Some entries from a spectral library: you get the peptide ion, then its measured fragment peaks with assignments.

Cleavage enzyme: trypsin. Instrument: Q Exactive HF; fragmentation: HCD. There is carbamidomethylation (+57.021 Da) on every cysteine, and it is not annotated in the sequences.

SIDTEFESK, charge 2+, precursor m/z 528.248
110.072	15	?
120.081	57	imm. F
127.039	15	?
127.086	13	?
128.107	27	?
129.103	109	y1-H2O
130.086	22	y1-NH3
133.043	20	?
136.076	61	?
140.070	16	?
145.097	14	?
147.113	67	y1
166.060	11	?
173.093	14	?
173.111	16	?
173.129	999	a2
173.146	21	?
175.119	56	?
193.097	22	?
195.632	10	?
197.129	17	?
201.124	183	b2
203.102	96	internal TE-CO
217.081	13	internal DT
231.097	43	internal TE
234.145	81	y2
243.133	14	?
251.149	18	?
258.144	53	?
275.208	13	?
276.155	23	?
277.118	19	internal EF
302.086	85	?
316.154	21	b3
328.114	20	internal DTE-H2O
342.569	14	?
346.124	20	internal DTE
363.185	14	y3
371.691	13	?
388.165	13	?
388.679	65	?
416.258	17	?
419.678	22	y7-NH3++
451.272	18	?
467.842	22	?
471.330	21	?
492.233	17	?
493.189	19	internal DTEF
510.256	61	y4
541.351	39	?
561.794	17	?
562.203	14	?
604.216	14	?
605.315	17	?
622.235	18	?
634.394	23	?
671.379	14	?
726.419	25	?
740.343	122	y6
741.336	17	?
742.375	24	?
753.425	14	?
783.436	28	?
837.362	27	y7-H2O
854.486	24	?
855.367	362	y7
908.779	13	?
P(correct): 0.99

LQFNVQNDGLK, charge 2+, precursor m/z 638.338
102.056	77	?
111.886	63	?
112.261	65	?
120.081	109	imm. F
129.102	271	y1-H2O
130.087	117	y1-NH3
131.118	610	?
135.426	67	?
136.076	264	?
143.117	104	?
147.112	241	y1
159.091	439	?
173.128	274	?
174.087	137	?
175.119	272	?
183.114	84	?
187.143	130	?
199.181	100	?
201.123	83	?
215.138	78	?
225.123	322	b2-NH3
228.133	75	?
242.150	994	b2
302.070	328	?
302.112	218	?
317.218	118	y3
361.182	141	?
373.150	64	?
389.212	73	b3
445.186	60	?
514.265	384	?
546.283	270	y5
657.312	86	y6-NH3
674.346	313	y6
773.413	136	y7
802.506	106	?
829.366	81	?
885.395	221	?
886.395	421	?
887.434	528	?
1002.621	73	?
1034.531	999	y9
1073.458	249	?
1074.484	102	?
1075.506	143	?
1162.545	142	?
P(correct): 0.99